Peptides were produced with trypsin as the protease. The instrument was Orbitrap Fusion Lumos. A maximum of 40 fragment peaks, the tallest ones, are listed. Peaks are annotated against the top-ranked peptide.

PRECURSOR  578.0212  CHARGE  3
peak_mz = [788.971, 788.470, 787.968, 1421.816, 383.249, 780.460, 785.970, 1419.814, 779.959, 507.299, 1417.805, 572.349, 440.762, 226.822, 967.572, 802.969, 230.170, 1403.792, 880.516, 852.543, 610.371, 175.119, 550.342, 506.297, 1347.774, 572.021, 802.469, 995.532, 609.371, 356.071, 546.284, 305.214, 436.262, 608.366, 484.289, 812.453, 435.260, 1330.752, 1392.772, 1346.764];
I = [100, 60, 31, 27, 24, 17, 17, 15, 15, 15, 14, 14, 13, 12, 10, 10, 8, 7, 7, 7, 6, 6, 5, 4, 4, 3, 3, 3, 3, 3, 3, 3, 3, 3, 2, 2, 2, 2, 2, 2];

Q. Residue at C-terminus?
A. R = arginine.

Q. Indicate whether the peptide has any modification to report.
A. Yes, modified as follows: a TMTpro tag on the N-terminus, a TMTpro tag on K1 and a TMTpro tag on K6.

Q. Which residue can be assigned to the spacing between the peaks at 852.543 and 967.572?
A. The spacing of 115.029 matches aspartate (D), whose residue mass is 115.027.

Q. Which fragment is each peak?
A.
175.119 → y1 +R
383.249 → y4²⁺ +SAK(+304.21)
880.516 → y5 +D
440.762 → y5²⁺
852.543 → b2 +(+304.21)-K(+304.21)D
967.572 → b3 +D
484.289 → b3²⁺
572.021 → p-H2O³⁺
572.349 → p-NH3³⁺
305.214 → cleaved tag

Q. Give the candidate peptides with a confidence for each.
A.
* (+304.21)-K(+304.21)DDSAK(+304.21)R (0.95)

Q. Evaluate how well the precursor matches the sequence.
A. Calculated m/z: 578.0226; error: -2.5 ppm.